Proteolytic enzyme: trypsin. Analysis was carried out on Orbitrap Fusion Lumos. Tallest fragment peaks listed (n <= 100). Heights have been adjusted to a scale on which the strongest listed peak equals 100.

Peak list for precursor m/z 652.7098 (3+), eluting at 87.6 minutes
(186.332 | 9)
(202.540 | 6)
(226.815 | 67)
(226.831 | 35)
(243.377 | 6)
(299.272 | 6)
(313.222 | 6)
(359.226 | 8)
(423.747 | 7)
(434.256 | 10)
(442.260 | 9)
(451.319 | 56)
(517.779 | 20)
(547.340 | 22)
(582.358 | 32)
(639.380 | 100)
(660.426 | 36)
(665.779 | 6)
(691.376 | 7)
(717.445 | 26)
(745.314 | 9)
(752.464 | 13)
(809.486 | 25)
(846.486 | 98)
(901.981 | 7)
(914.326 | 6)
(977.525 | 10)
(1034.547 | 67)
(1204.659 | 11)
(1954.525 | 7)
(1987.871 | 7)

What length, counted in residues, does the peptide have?
A total of 13 residues.

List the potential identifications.
(+304.21)-EILGEMGLGLGMK(+304.21) (prob. 0.99)

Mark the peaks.
y1 451.319, y2 582.358, y3 639.380, y4 752.464, y5 809.486, b1 434.256, b2 547.340, b3 660.426, b4 717.445, b5 846.486, b6 977.525, b7 1034.547, b9 1204.659